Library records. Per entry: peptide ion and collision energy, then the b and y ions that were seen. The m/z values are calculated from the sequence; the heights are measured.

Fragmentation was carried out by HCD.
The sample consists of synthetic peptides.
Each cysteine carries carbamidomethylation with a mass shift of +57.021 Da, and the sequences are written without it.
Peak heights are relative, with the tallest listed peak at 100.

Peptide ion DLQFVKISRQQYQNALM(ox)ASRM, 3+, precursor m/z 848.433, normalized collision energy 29
150.058 22 y1
229.118 47 b2
357.177 63 b3
455.218 26 y8(2+)
504.245 45 b4
603.314 19 b5
611.264 24 y5
724.348 25 y6
753.907 11 b12(2+)
795.385 15 y7
817.936 14 b13(2+)
850.404 56 y14(2+)
874.958 33 b14(2+)
906.946 60 y15(2+)
909.428 11 y8
910.476 21 b15(2+)
967.018 10 b16(2+)
970.993 100 y16(2+)
1020.528 60 y17(2+)
1094.062 47 y18(2+)
1158.091 17 y19(2+)

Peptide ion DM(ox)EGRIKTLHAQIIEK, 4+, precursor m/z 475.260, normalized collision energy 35
147.113 100 y1
263.070 11 b2
276.155 19 y2
389.239 19 y3
419.743 23 y7(2+)
423.552 5 b11(3+)
466.238 22 b12(3+)
502.324 17 y4
502.975 34 y13(3+)
526.809 11 y9(2+)
545.990 60 y14(3+)
595.001 5 y15(3+)
630.382 12 y5
634.824 5 b11(2+)
698.854 12 b12(2+)
701.419 24 y6
755.396 12 b13(2+)
838.478 5 y7

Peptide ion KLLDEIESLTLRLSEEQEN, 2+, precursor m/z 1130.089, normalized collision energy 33
133.061 21 y1
242.186 36 b2
262.103 8 y2
355.270 75 b3
390.162 11 y3
470.297 100 b4
519.205 3 y4
599.340 62 b5
648.247 2 y5
706.411 5 b12(2+)
712.424 56 b6
735.279 4 y6
762.953 4 b13(2+)
806.469 9 b14(2+)
841.467 38 b7
848.363 3 y7
870.991 14 b15(2+)
928.499 19 b8
935.512 30 b16(2+)
999.541 33 b17(2+)
1004.464 35 y8
1041.583 21 b9
1064.063 50 b18(2+)
1117.548 30 y9
1142.630 12 b10
1218.596 49 y10
1255.714 7 b11
1331.680 20 y11
1411.816 7 b12
1418.712 26 y12
1547.755 6 y13

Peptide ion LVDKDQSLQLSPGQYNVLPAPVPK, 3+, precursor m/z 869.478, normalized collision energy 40
147.113 16 y1
213.160 14 b2
244.166 100 y2
328.187 6 b3
343.234 2 y3
440.287 33 y4
456.282 2 b4
511.324 6 y5
571.309 11 b5
608.377 44 y6
699.367 7 b6
721.461 18 y7
786.399 11 b7
820.529 4 y8
899.483 8 b8
934.572 5 y9
1027.542 4 b9
1097.635 4 y10
1227.658 2 b11
1379.768 5 y13

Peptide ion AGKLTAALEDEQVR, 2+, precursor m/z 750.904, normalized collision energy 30
129.066 1 b2
175.119 9 y1
257.161 22 b3
274.187 1 y2
370.245 50 b4
402.246 8 y3
471.293 17 b5
531.289 19 y4
542.330 19 b6
613.367 11 b7
646.315 14 y5
686.875 37 y12(2+)
715.386 6 y13(2+)
726.451 9 b8
775.358 25 y6
855.493 2 b9
888.442 47 y7
959.479 61 y8
970.520 3 b10
1030.516 65 y9
1131.564 100 y10
1227.622 1 b12
1244.648 39 y11
1326.690 1 b13

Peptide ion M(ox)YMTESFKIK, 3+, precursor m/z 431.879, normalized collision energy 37
147.113 100 y1
260.197 73 y2
268.184 5 y4(2+)
311.106 31 b2
311.700 7 y5(2+)
388.292 58 y3
442.146 26 b3
492.265 12 y8(2+)
535.360 31 y4
622.392 56 y5
751.435 18 y6
852.483 25 y7